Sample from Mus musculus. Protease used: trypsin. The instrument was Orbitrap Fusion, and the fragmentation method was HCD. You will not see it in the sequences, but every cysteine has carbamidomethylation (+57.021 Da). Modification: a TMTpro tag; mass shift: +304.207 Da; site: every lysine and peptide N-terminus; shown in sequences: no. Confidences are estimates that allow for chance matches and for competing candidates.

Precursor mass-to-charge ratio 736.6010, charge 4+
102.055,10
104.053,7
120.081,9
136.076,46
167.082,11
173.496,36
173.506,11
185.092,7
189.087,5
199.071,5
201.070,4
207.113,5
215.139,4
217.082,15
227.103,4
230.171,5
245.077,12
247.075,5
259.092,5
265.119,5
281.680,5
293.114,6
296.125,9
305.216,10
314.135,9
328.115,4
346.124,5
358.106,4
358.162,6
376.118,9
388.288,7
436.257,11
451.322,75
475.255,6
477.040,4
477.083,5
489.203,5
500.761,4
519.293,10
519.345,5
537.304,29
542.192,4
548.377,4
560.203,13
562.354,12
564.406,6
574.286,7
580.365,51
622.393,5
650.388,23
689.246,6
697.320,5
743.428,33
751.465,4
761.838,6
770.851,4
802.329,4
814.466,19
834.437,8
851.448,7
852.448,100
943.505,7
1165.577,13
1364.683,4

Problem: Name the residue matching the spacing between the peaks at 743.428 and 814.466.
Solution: Peak-to-peak difference 71.038; matches alanine (A), residue mass 71.037.

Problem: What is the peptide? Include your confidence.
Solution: MTLSDPSEMDELMSEEAYEK
Estimated confidence: firm, 99%
Lower-ranked matches: -

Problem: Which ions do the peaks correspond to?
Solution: 451.32 y1, 580.37 y2, 743.43 y3, 814.47 y4, 943.51 y5, 436.26 b1, 537.30 b2, 650.39 b3, 852.45 b5, 1165.58 b8, 562.35 y2-H2O, 281.68 y2-H2O 2+, 519.29 b2-H2O, 834.44 b5-H2O, 622.39 a3, 167.08 int(PS-H2O), 185.09 int(PS), 189.09 int(SE-CO), 199.07 int(SE-H2O), 215.14 int(TL), 217.08 int(SE), 245.08 int(DE), 247.08 int(MD), 259.09 int(EE), 265.12 int(YE-CO), 293.11 int(YE), 296.13 int(PSE-H2O), 314.14 int(PSE), 328.12 int(SEE-H2O), 346.12 int(SEE), 358.11 int(EMD-H2O), 358.16 int(DEL), 376.12 int(EMD), 489.20 int(MDEL), 560.20 int(PSEMD), 689.25 int(PSEMDE), 102.06 imm E, 104.05 imm M, 136.08 imm Y, 305.22 intact tag

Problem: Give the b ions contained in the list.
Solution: b1, b2, b3, b5 and b8.